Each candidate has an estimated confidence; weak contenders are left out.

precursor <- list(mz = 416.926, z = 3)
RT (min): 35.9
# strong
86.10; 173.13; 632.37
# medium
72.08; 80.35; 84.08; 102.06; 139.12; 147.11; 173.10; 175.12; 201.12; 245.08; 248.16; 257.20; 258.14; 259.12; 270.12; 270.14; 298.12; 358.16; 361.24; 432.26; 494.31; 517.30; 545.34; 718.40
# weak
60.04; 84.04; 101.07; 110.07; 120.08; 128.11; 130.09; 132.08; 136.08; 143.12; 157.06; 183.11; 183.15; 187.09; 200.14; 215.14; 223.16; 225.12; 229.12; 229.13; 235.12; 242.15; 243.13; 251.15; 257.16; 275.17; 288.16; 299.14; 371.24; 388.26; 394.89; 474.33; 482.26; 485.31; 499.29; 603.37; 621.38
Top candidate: KLVTVVDPHIK - 60%
Observed mass: 1247.756 Da
Explained peaks:
* 72.08 = Imm-V
* 84.08 = Imm-K-NH3
* 86.10 = Imm-L/I
* 110.07 = Imm-H
* 130.09 = y1-NH3
* 147.11 = y1
* 494.31 = y4

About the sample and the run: Sample organism: Schistosoma mansoni. Sample details: material: esophageal fragment of adult worm; time: adult, 45 days after mouse infection. The sample was digested using trypsin. Spectra were acquired on Q Exactive HF.